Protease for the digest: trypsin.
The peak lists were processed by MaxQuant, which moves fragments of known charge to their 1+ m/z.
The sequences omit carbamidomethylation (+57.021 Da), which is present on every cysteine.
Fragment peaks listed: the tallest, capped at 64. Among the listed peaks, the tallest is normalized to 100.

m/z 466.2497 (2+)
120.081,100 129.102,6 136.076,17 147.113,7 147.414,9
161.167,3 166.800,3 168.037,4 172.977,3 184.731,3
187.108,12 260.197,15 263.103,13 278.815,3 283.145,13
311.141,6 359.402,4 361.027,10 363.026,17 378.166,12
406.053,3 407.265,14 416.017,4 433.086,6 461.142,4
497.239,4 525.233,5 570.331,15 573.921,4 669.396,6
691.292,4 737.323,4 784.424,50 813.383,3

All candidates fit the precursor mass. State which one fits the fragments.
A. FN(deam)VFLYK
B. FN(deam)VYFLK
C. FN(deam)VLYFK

B, namely FN(deam)VYFLK.

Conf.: 0.99
Peak labels: 147.113 (y1 +K), 260.197 (y2 +L), 407.265 (y3 +F), 570.331 (y4 +Y), 669.396 (y5 +V), 784.424 (y6 +N(deam)), 263.103 (b2 +FN(deam)), 525.233 (b4 +VY), 129.102 (y1-18), 497.239 (a4), 283.145 (int(YF-28)), 311.141 (int(YF)), 378.166 (int(N(deam)VY)), 120.081 (F immonium), 136.076 (Y immonium)